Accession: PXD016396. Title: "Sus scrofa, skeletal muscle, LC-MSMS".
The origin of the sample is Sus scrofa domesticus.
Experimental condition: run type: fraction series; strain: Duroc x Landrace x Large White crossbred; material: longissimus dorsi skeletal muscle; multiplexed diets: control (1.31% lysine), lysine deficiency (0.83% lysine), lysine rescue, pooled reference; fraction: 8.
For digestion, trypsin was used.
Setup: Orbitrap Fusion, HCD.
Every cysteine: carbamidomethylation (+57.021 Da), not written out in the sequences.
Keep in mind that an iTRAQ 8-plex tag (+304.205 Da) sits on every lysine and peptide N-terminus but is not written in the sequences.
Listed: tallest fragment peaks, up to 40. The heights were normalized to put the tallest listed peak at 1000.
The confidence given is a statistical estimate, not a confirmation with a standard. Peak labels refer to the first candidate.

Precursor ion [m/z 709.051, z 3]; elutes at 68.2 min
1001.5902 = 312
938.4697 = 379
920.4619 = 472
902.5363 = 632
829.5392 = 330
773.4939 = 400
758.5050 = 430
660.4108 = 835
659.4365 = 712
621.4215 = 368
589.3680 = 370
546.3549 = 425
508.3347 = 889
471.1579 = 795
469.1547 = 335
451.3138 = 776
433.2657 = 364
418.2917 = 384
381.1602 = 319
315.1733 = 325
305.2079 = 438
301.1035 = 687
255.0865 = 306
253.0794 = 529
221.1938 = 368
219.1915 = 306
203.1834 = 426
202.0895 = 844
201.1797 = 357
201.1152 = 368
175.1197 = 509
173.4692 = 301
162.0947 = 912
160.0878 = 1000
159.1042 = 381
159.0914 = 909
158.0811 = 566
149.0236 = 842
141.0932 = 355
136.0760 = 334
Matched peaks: 175.12 (y(1)), 589.37 (y(5)), 660.41 (y(6)), 773.49 (y(7)), 902.54 (y(8)), 1001.59 (y(9)), 433.27 (b(1)), 938.47 (b(6)), 920.46 (b(6)-H2O), 159.09 (immonium W)
Matches:
#1 QTDSTTWVELATTVIR (prob. 99%)
Modified residues: only the fixed ones
Calculated monoisotopic mass: 2124.1370 Da
Cleavages seen: 8 of 15
Neutral mass: 2124.131 Da
Order taken from the database: T2-T6, T12-I15